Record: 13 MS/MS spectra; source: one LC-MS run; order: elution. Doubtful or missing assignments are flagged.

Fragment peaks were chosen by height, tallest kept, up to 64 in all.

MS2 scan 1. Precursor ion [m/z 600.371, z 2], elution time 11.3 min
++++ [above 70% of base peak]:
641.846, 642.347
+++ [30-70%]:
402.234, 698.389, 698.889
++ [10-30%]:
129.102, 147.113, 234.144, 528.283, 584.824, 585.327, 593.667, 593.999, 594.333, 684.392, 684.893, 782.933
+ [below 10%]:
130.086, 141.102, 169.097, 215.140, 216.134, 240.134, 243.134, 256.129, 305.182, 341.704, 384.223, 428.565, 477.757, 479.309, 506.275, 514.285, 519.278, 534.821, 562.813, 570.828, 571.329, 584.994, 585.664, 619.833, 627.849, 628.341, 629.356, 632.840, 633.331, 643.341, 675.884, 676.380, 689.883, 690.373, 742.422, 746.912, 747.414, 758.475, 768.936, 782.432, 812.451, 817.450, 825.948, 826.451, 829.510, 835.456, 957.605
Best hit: IEKADAALLKK
Certainty: 90%
Theoretical neutral mass: 1198.7285 Da
Protein match: Hyalurononglucosaminidase (Amuc_0052, B2ULA9)
Peak assignments: 147.11 y1; 758.48 y7; 829.51 y8; 957.61 y9; 479.31 y9^2; 243.13 b2; 812.45 b8; 129.10 y1-H2O; 130.09 y1-NH3; 534.82 y10-H2O^2; 215.14 a2

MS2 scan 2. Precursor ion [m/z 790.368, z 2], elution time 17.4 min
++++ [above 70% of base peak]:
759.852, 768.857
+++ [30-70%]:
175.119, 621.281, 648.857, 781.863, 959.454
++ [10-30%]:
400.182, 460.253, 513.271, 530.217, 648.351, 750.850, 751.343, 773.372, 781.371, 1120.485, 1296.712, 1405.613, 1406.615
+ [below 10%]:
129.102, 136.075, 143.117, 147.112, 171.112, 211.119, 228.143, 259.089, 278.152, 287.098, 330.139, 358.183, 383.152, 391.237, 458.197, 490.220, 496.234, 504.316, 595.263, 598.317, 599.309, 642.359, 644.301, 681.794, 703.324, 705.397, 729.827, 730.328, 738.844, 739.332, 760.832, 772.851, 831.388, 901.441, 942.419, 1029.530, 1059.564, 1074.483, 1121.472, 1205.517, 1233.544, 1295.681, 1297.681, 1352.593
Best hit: ARFMDQQNELGDR
Certainty: 99%
Theoretical neutral mass: 1578.7209 Da
Protein match: Uncharacterized protein (Amuc_1785, B2UMP7)
Peak assignments: 175.12 y1; 460.25 y4; 703.32 y6; 831.39 y7; 959.45 y8; 1074.48 y9; 1205.52 y10; 1352.59 y11; 228.14 b2; 621.28 b5; 496.23 b8^2; 1120.49 b9; 1405.61 b12; 330.14 y3-NH3; 942.42 y8-NH3; 211.12 b2-NH3; 358.18 b3-NH3; 781.37 prec-H2O^2; 781.86 prec-NH3^2; 1406.62 b12 isotope

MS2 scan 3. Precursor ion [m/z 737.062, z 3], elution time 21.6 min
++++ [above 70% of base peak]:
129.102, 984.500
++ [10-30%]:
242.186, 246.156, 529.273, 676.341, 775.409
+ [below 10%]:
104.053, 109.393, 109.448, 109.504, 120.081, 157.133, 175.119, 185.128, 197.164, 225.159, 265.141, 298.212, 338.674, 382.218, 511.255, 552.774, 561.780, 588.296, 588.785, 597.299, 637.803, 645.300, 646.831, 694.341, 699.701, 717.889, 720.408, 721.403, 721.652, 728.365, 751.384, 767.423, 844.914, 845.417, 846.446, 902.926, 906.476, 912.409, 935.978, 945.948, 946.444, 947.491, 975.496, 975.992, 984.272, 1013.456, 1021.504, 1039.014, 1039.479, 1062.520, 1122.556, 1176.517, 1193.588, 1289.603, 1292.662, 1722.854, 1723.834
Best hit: LKPGARPLAGGEDTAVFPADAR
Certainty: 90%
Theoretical neutral mass: 2208.1651 Da
Protein match: Phosphatidylserine decarboxylase-related (Amuc_1652, B2UM27)
Peak assignments: 175.12 y1; 246.16 y2; 529.27 y5; 265.14 y5^2; 676.34 y6; 338.67 y6^2; 775.41 y7; 846.45 y8; 947.49 y9; 1062.52 y10; 935.98 y19^2; 984.50 y20^2; 242.19 b2; 717.89 b15^2; 767.42 b16^2; 975.50 y20-H2O^2; 975.99 y20-NH3^2; 225.16 b2-NH3; 157.13 internal LA-CO; 185.13 internal LA; 382.22 internal PGAR; 120.08 immonium F

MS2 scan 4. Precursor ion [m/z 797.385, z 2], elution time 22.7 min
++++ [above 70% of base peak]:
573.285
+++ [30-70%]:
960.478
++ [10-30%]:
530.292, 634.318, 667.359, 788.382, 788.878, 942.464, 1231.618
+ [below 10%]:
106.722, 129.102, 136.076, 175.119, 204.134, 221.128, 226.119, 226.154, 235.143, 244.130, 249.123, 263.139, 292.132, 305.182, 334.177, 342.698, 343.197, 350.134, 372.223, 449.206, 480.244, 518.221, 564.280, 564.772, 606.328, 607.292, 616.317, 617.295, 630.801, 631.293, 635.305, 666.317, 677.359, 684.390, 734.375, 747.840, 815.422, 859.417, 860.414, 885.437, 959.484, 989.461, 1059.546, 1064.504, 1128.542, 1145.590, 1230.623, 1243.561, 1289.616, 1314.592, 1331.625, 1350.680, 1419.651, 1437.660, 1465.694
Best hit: VYADWGSMPANARR
Certainty: 99%
Theoretical neutral mass: 1592.7518 Da
Protein match: Uncharacterized protein (Amuc_1656, B2UM31)
Peak assignments: 175.12 y1; 684.39 y6; 815.42 y7; 959.48 y9; 480.24 y9^2; 573.29 y10^2; 630.80 y11^2; 1331.63 y12; 666.32 y12^2; 263.14 b2; 334.18 b3; 449.21 b4; 1419.65 b13; 667.36 y6-NH3; 885.44 y8-NH3; 942.46 y9-NH3; 1128.54 y10-NH3; 564.28 y10-H2O^2; 564.77 y10-NH3^2; 1243.56 y11-NH3; 1314.59 y12-NH3; 235.14 a2; 788.38 prec-H2O^2; 350.13 internal YAD; 136.08 immonium Y; 788.88 prec-H2O^2 isotope

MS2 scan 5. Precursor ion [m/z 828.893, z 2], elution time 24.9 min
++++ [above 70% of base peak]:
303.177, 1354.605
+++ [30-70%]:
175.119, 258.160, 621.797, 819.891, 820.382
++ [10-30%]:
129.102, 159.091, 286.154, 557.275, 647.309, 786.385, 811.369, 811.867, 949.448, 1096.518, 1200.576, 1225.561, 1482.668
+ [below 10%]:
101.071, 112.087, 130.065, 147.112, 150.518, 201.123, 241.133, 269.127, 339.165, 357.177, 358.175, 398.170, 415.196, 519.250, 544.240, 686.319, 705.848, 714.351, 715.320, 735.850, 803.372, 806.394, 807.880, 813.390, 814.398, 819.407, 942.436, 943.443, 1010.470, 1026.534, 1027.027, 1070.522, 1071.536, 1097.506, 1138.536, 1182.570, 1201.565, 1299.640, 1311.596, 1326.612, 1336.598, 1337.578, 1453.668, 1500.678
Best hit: WVEEFYRQSEQR
Certainty: 99%
Theoretical neutral mass: 1655.7692 Da
Protein match: Disulfide bond chaperones of the HSP33 family-like protein (Amuc_1025, B2UQW6)
Peak assignments: 175.12 y1; 303.18 y2; 519.25 y4; 647.31 y5; 557.28 y8^2; 621.80 y9^2; 686.32 y10^2; 735.85 y11^2; 286.15 b2; 415.20 b3; 544.24 b4; 1010.47 b7; 1138.54 b8; 1225.56 b9; 1354.61 b10; 1482.67 b11; 786.39 y6-NH3; 949.45 y7-NH3; 1096.52 y8-NH3; 1453.67 y11-NH3; 1336.60 b10-H2O; 1337.58 b10-NH3; 258.16 a2; 1326.61 a10; 819.89 prec-H2O^2; 820.38 prec-NH3^2; 101.07 immonium Q; 112.09 immonium R-NH3; 159.09 immonium W

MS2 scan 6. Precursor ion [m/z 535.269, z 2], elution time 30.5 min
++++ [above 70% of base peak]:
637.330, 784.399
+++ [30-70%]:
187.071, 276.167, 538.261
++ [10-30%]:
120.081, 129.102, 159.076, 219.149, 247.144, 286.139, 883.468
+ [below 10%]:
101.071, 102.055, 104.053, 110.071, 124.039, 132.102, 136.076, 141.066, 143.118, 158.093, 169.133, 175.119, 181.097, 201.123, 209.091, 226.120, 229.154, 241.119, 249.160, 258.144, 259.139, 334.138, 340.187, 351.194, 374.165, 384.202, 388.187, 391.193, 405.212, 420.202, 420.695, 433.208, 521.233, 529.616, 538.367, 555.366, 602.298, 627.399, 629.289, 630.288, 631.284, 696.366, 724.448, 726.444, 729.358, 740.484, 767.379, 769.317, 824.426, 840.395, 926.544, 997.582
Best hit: GEVFVFDTR
Certainty: 99%
Theoretical neutral mass: 1068.5240 Da
Protein match: Signal peptidase I (Amuc_1465, B2UL14)
Peak assignments: 175.12 y1; 276.17 y2; 391.19 y3; 538.26 y4; 637.33 y5; 784.40 y6; 883.47 y7; 187.07 b2; 286.14 b3; 433.21 b4; 158.09 y1-NH3; 259.14 y2-NH3; 374.17 y3-NH3; 521.23 y4-NH3; 159.08 a2; 258.14 a3; 405.21 a4; 219.15 internal VF-CO; 247.14 internal VF; 102.06 immonium E; 120.08 immonium F

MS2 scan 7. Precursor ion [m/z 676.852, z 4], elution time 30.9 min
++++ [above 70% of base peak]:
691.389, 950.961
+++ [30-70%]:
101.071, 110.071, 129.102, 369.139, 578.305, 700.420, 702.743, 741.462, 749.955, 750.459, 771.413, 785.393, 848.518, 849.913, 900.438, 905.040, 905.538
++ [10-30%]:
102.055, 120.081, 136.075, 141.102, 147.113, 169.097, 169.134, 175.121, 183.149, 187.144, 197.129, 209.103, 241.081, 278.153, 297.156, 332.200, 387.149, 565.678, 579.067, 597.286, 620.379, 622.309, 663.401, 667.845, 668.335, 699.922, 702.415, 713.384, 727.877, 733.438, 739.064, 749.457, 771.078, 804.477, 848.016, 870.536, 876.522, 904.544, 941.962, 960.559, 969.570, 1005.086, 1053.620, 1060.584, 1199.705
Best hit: ALHQAGLITTEDCIFRAEDKTIMK
Certainty: 90%
Theoretical neutral mass: 2703.3724 Da
Protein match: Twitching motility protein (Amuc_0165, B2ULW5)
Peak assignments: 147.11 y1; 278.15 y2; 620.38 y5; 727.88 y12^2; 785.39 y13^2; 849.91 y14^2; 900.44 y15^2; 950.96 y16^2; 578.31 b6; 691.39 b7; 804.48 b8; 129.10 y1-H2O; 941.96 y16-H2O^2; 101.07 immonium Q; 102.06 immonium E; 110.07 immonium H; 120.08 immonium F

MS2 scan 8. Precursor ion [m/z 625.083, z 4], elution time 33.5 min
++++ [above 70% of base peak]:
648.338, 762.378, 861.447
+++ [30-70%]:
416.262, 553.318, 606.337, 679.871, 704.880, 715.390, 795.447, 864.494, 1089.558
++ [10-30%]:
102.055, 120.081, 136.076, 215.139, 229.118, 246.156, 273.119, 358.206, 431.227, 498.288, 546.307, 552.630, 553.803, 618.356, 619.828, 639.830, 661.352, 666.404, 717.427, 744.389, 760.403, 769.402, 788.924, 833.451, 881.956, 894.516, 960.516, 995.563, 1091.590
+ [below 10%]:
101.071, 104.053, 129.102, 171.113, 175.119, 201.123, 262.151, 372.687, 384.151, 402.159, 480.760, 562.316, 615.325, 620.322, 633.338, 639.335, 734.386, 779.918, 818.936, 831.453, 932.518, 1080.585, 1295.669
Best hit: RLFESEVVEIGDQTVEIHGIAR
Certainty: 99%
Theoretical neutral mass: 2496.2973 Da
Protein match: Transcription termination/antitermination protein NusA (nusA, B2UQQ4)
Peak assignments: 175.12 y1; 246.16 y2; 416.26 y4; 553.32 y5; 666.40 y6; 795.45 y7; 894.52 y8; 995.56 y9; 498.29 y9^2; 562.32 y10^2; 619.83 y11^2; 1295.67 y12; 648.34 y12^2; 704.88 y13^2; 769.40 y14^2; 818.94 y15^2; 546.31 b4; 633.34 b5; 762.38 b6; 861.45 b7; 431.23 b7^2; 960.52 b8; 480.76 b8^2; 1089.56 b9; 553.80 y10-NH3^2; 639.34 y12-H2O^2; 639.83 y12-NH3^2; 760.40 y14-H2O^2; 615.33 b5-H2O; 372.69 b6-H2O^2; 734.39 a6; 833.45 a7; 932.52 a8; 171.11 internal IG; 201.12 internal TV; 229.12 internal EV; 402.16 internal GDQT; 101.07 immonium Q; 102.06 immonium E; 120.08 immonium F

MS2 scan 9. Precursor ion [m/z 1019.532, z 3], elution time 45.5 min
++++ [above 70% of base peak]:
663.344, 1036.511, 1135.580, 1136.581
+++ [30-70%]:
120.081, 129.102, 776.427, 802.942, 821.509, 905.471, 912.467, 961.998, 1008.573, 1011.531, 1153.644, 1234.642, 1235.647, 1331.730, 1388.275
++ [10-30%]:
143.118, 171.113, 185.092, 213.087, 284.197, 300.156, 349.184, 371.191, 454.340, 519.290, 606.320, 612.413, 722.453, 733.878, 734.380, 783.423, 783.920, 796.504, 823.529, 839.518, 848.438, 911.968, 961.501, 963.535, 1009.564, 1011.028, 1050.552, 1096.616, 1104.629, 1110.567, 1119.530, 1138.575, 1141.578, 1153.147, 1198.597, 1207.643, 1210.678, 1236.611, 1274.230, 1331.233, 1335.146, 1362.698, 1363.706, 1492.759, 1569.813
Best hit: MKIVHLVPSMESGGVEQVVMELGSGLSSR
Certainty: 90%
Theoretical neutral mass: 3055.5504 Da
Protein match: Glycosyl transferase group 1 (Amuc_0442, B2UNG8)
Peak assignments: 349.18 y3; 519.29 y5; 606.32 y6; 663.34 y7; 776.43 y8; 905.47 y9; 1036.51 y10; 1135.58 y11; 1234.64 y12; 1362.70 y13; 821.51 b7; 733.88 b14^2; 911.97 b17^2; 961.50 b18^2; 1011.03 b19^2; 300.16 internal ELG; 734.38 b14^2 isotope; 912.47 b17^2 isotope; 1136.58 y11 isotope; 1235.65 y12 isotope; 1363.71 y13 isotope

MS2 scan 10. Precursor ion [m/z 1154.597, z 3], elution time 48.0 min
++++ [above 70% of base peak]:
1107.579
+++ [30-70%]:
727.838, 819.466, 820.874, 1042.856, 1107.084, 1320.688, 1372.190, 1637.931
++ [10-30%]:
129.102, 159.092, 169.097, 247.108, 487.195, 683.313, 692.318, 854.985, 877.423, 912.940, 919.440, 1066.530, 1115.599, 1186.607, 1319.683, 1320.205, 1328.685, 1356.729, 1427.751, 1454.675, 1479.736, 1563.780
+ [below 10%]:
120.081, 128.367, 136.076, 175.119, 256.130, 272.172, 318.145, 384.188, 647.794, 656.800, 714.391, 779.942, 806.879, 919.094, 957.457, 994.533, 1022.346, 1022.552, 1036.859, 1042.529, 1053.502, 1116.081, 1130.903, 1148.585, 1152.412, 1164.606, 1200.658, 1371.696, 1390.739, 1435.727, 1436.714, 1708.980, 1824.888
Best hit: AAHELERMDASTAAWLAPLAGVNLELKEIEGR
Certainty: 90%
Theoretical neutral mass: 3460.7773 Da
Protein match: DNA repair protein RecN (Amuc_0877, B2UQH5)
Peak assignments: 175.12 y1; 1200.66 y10; 1356.73 y12; 714.39 y13^2; 1637.93 y15; 819.47 y15^2; 1708.98 y16; 854.99 y16^2; 656.80 b12^2; 692.32 b13^2; 1454.68 b14; 727.84 b14^2; 820.87 b15^2; 877.42 b16^2; 1824.89 b17; 912.94 b17^2; 1319.68 y25-NH3^2; 647.79 b12-H2O^2; 683.31 b13-H2O^2; 1148.59 prec-H2O^3; 159.09 immonium W

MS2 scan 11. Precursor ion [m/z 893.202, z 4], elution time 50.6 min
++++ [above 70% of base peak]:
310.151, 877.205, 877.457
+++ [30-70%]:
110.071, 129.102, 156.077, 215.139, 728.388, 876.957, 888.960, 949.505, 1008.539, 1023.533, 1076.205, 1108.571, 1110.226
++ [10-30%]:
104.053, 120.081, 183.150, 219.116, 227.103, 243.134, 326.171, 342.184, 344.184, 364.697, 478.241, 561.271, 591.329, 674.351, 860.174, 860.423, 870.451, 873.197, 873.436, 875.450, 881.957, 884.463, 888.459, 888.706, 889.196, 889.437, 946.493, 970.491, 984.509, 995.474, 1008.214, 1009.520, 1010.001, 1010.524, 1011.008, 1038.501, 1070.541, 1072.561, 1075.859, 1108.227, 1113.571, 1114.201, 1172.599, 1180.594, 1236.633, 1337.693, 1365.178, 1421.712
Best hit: EITPEYYCVKEAVFPWGRFPGIDVVLGPEMK
Certainty: 90%
Theoretical neutral mass: 3568.7775 Da
Protein match: Carbamoyl phosphate synthase large chain (carB, B2URJ1)
Peak assignments: 561.27 y5; 674.35 y6; 949.51 y17^2; 1072.56 y19^2; 1172.60 y21^2; 1337.69 y24^2; 946.49 y25^3; 1076.21 y28^3; 243.13 b2; 344.18 b3; 129.10 y1-H2O; 970.49 y9-NH3; 326.17 b3-H2O; 215.14 a2; 888.71 prec-H2O^4; 888.96 prec-NH3^4; 104.05 immonium M; 120.08 immonium F

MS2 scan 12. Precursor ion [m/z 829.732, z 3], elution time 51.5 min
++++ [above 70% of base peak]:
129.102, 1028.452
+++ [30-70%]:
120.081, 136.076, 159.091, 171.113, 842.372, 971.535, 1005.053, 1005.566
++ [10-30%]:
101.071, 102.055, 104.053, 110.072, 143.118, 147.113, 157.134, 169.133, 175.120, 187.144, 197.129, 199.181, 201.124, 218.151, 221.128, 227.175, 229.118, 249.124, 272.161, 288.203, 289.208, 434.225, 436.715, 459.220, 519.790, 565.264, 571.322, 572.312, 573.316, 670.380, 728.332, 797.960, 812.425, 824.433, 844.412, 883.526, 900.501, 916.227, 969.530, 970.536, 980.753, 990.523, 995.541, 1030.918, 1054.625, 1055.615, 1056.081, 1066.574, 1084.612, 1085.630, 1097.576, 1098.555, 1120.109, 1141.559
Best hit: VATPVFDGISEETIWNYMSEAK
Certainty: 90%
Theoretical neutral mass: 2486.1675 Da
Protein match: DNA-directed RNA polymerase subunit beta (rpoB, B2UQY2)
Peak assignments: 147.11 y1; 218.15 y2; 434.23 y4; 565.26 y5; 728.33 y6; 842.37 y7; 1028.45 y8; 171.11 b2; 272.16 b3; 129.10 y1-H2O; 201.12 y2-NH3; 1098.56 b11-H2O; 143.12 a2; 102.06 immonium E; 104.05 immonium M; 120.08 immonium F; 136.08 immonium Y; 159.09 immonium W

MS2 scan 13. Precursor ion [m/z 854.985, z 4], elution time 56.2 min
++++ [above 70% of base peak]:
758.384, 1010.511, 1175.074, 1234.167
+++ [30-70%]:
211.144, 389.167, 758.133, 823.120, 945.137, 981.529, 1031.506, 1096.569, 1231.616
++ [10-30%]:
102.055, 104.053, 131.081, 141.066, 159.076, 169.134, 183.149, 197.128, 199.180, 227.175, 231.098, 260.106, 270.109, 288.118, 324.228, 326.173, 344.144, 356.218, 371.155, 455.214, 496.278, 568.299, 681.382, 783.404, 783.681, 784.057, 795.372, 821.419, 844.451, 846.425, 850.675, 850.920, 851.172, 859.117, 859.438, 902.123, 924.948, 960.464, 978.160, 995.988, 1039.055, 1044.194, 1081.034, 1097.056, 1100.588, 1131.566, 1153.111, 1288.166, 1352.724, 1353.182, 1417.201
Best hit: ILELSAPLIPGLTAEIIELIAQHHPLTTEQR
Certainty: 60%
Also possible: anything else - 40%
Peak assignments: 844.45 y7; 1100.59 y19^2; 1234.17 y22^2; 823.12 y22^3; 227.18 b2; 356.22 b3; 199.18 a2; 102.06 immonium E

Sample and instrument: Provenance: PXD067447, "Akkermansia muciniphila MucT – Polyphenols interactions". The sample derives from Akkermansia muciniphila ATCC BAA-835. The sample: strain: MucT (ATCC BAA-835); material: cells; medium: basal medium; treatment: vehicle control; time: 21 h. Digested with trypsin. Instrument and fragmentation method: Orbitrap Exploris 480, HCD.